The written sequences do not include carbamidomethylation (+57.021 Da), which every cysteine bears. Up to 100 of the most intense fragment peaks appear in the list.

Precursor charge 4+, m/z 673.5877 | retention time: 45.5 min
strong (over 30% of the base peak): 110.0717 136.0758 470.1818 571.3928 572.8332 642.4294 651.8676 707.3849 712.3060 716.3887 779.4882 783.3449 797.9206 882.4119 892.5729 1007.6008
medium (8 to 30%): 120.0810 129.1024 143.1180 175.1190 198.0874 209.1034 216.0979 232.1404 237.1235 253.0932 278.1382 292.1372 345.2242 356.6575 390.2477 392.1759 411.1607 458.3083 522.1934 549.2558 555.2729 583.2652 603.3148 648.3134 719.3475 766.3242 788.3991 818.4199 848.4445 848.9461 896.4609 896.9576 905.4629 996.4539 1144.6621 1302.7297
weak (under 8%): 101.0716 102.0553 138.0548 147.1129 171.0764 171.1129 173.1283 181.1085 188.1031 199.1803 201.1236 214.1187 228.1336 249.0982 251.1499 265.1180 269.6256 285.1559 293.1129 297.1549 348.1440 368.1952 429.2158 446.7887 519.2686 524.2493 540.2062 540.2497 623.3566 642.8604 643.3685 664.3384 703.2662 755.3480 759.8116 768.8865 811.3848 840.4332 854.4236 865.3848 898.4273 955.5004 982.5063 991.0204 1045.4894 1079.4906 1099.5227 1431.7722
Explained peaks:
m/z 102.0553: imm. E
m/z 110.0717: imm. H
m/z 136.0758: imm. Y
m/z 143.1180: internal-AV-CO
m/z 171.1129: internal-AV
m/z 175.1190: y1
m/z 181.1085: a2
m/z 188.1031: internal-NT-CO
m/z 198.0874: internal-NT-H2O
m/z 209.1034: b2
m/z 214.1187: internal-VN
m/z 216.0979: internal-NT
m/z 228.1336: internal-NL
m/z 232.1404: y2
m/z 237.1235: internal-TY-CO
m/z 251.1499: internal-IH
m/z 253.0932: internal-HD
m/z 265.1180: internal-TY
m/z 285.1559: internal-AVN
m/z 292.1372: b5(2+)
m/z 293.1129: internal-YE
m/z 345.2242: y3
m/z 348.1440: b6-NH3(2+)
m/z 356.6575: b6(2+)
m/z 390.2477: y7(2+)
m/z 392.1759: b7(2+)
m/z 411.1607: internal-GTHD
m/z 446.7887: y8(2+)
m/z 458.3083: y4
m/z 470.1818: b4
m/z 519.2686: b5-CH4SO
m/z 540.2497: b10-H2O(2+)
m/z 549.2558: b10(2+)
m/z 555.2729: a5
m/z 571.3928: y5
m/z 572.8332: y10(2+)
m/z 583.2652: b5
m/z 623.3566: y11(2+)
m/z 642.4294: y6
m/z 642.8604: y12-H2O(2+)
m/z 648.3134: b6-CH4SO
m/z 651.8676: y12(2+)
m/z 707.3849: y13-H2O(2+)
m/z 712.3060: b6
m/z 716.3887: y13(2+)
m/z 719.3475: b7-CH4SO
m/z 755.3480: a7
m/z 766.3242: b7-NH3
m/z 779.4882: y7
m/z 783.3449: b7
m/z 797.9206: y14(2+)
m/z 818.4199: b8-CH4SO
m/z 848.4445: y15(2+)
m/z 848.9461: y15(2+) iso1
m/z 854.4236: a8
m/z 865.3848: b8-NH3
m/z 882.4119: b8
m/z 892.5729: y8
m/z 896.4609: y16-H2O(2+)
m/z 896.9576: y16-NH3(2+)
m/z 905.4629: y16(2+)
m/z 996.4539: b9
m/z 1007.6008: y9
m/z 1079.4906: b10-H2O
m/z 1144.6621: y10
m/z 1302.7297: y12
m/z 1431.7722: y13
Proposed peptides:
- HAM[Oxidation]NLEAVNTYEGTHDIHALILGR: near certain, 99%
Elemental formula: C116H183N35O37S; Precursor error: -0.7 ppm; Matched intensity: 86%; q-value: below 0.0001; Protein: Glutaryl-CoA dehydrogenase, mitochondrial (GCDH, Q92947); Taxon: Homo sapiens; Order not fixed by the main ion series: H1-A2, M3-N4

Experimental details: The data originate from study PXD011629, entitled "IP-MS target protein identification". Experimental condition: material: SDS-PAGE gel band of immunoprecipitate; treatment: immunoprecipitation with monoclonal antibody; extract: antibody pull-down, in-gel digest. The digesting enzyme was trypsin. MS2 fragmentation method: HCD.